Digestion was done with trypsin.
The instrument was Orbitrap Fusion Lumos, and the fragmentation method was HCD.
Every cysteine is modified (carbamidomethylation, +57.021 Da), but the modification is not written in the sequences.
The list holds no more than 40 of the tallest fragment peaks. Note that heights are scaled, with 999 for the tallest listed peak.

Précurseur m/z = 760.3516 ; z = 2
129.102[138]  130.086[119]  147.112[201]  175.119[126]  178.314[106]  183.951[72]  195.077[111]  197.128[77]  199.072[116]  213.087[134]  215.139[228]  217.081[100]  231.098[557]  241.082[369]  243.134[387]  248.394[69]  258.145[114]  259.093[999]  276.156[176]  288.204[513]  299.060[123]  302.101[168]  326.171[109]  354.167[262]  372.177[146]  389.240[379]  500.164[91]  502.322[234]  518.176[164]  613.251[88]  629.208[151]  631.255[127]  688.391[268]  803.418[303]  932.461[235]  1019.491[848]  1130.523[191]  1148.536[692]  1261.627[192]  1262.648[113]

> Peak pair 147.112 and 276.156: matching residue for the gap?
gap=129.044; residue=glutamate (E); residue mass=129.043

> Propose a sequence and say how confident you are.
* EEIESEDGEILEK (near certain, 99%)

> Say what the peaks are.
147.112 [y1] | 276.156 [y2] | 389.240 [y3] | 502.322 [y4] | 688.391 [y6] | 803.418 [y7] | 932.461 [y8] | 1019.491 [y9] | 1148.536 [y10] | 1261.627 [y11] | 259.093 [b2] | 372.177 [b3] | 129.102 [y1-H2O] | 130.086 [y1-NH3] | 258.145 [y2-H2O] | 1130.523 [y10-H2O] | 241.082 [b2-H2O] | 354.167 [b3-H2O] | 231.098 [a2] | 199.072 [int ES-H2O] | 215.139 [int EI-CO] | 217.081 [int ES] | 243.134 [int EI] | 302.101 [int EDG]

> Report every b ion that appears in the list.
b2 and b3.